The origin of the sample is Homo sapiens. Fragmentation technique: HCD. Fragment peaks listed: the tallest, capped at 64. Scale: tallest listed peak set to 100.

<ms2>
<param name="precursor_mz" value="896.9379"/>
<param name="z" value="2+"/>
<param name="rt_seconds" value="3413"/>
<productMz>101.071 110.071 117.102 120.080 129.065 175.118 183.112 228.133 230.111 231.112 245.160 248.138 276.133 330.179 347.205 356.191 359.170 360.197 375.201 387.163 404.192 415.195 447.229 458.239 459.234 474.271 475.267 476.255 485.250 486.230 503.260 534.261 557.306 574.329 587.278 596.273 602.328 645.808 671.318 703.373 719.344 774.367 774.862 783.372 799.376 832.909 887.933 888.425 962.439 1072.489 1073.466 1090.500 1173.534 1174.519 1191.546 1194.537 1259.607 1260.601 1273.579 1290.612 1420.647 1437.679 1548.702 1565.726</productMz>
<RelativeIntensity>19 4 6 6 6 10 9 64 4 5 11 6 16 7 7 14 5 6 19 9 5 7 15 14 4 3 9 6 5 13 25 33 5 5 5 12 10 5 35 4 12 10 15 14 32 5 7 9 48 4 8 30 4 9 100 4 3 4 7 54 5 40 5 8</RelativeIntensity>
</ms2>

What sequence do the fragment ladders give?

A precursor at m/z 896.9379 with charge 2+ means a neutral mass of 1791.861 Da.

In the y series, reading runs from the C-terminus and begins at water plus a proton (19.018):
y1 175.118: +156.100 = R
y3 360.197: +185.079 = perhaps A + N, or G + Q (order unknown)
y4 447.229: +87.032 = S
y5 534.261: +87.032 = S
y6 671.318: +137.057 = H
y7 799.376: +128.058 = Q
y8 962.439: +163.063 = Y
y9 1090.500: +128.061 = Q
y10 1191.546: +101.046 = T
y11 1290.612: +99.066 = V
y12 1437.679: +147.067 = F
y13 1565.726: +128.047 = Q
The gap from the last y ion to the whole peptide (MH+) is 227.14, which corresponds to perhaps A + R, or L/I + N, or Q + V (order unknown)

b series, read from the N-terminus, beginning at a proton (1.007):
b2 228.133: +227.126 = perhaps A + R, or L/I + N, or Q + V (order unknown)
b3 356.191: +128.058 = Q
b4 503.260: +147.069 = F
b5 602.328: +99.068 = V
b6 703.373: +101.045 = T
b? 1259.607: +556.234 = an unassigned stretch

From these steps alone: [gap 227.126]QFVTQYQHSS[gap 185.079]R.

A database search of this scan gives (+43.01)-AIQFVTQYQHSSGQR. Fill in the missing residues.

The gap of 227.126 is (+43.01)-AI, calculated 227.127.
The gap of 185.079 is GQ, calculated 185.080.
Total: 1791.865 Da calculated, 1791.861 Da from the precursor.

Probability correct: 99%
Fragment ions:
y_10	1191.546
b_2	228.133
y_11	1290.612
y_8	962.439
y_12	1437.679
y_6	671.318
y_5	534.261
y_7	799.376
y_9	1090.500
b_4	503.260
immonium Q	101.071
int QFV	375.201
int QF	276.133
y_4	447.229
y_13-17^2	774.862
b_3	356.191
y_13^2	783.372
b_4-17	486.230
y_12^2	719.344
y_10^2	596.273
b_5	602.328
y_1	175.118
y_13-18^2	774.367
a_4	475.267
p-17^2	888.425
y_10-17	1174.519
y_13	1565.726
y_9-17	1073.466
p-18^2	887.933
y_11-17	1273.579
immonium F	120.080
y_3	360.197
int QF-28	248.138
y_13-17	1548.702
y_11^2	645.808
b_4-18	485.250
y_12-17	1420.647
a_5	574.329
immonium H	110.071
b_6	703.373
int TQ	230.111
y_10-18	1173.534
y_9-18	1072.489
b_10	1259.607